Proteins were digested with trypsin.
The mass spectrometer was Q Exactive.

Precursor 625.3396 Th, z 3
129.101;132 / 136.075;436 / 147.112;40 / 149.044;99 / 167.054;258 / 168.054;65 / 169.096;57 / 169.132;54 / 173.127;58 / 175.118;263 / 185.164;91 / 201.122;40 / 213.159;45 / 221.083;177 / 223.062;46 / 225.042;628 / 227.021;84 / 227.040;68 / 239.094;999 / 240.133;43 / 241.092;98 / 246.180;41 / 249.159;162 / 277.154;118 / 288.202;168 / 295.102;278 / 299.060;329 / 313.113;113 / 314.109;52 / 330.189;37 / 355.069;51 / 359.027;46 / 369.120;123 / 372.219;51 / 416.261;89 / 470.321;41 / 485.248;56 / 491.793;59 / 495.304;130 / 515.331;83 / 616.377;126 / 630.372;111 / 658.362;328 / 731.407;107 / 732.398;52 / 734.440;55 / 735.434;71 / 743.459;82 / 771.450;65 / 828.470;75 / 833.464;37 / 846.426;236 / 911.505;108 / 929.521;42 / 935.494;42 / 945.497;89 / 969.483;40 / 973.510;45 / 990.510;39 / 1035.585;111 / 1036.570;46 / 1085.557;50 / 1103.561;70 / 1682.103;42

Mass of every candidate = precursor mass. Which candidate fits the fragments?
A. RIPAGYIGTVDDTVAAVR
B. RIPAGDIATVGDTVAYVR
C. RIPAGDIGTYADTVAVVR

Choose A, RIPAGYIGTVDDTVAAVR. b and y ions matched to peaks: 13 for A, 2 for B and 2 for C.

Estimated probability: 0.99
Annotated peaks: 175.118 y1 +R; 416.261 y4 +AAV; 515.331 y5 +V; 616.377 y6 +T; 731.407 y7 +D; 846.426 y8 +D; 945.497 y9 +V; 1103.561 y11 +GT; 495.304 b5; 658.362 b6 +Y; 771.450 b7 +I; 828.470 b8 +G; 929.521 b9 +T; 1085.557 y11-H2O; 911.505 b9-H2O; 630.372 a6; 743.459 a7; 136.075 imm(Y)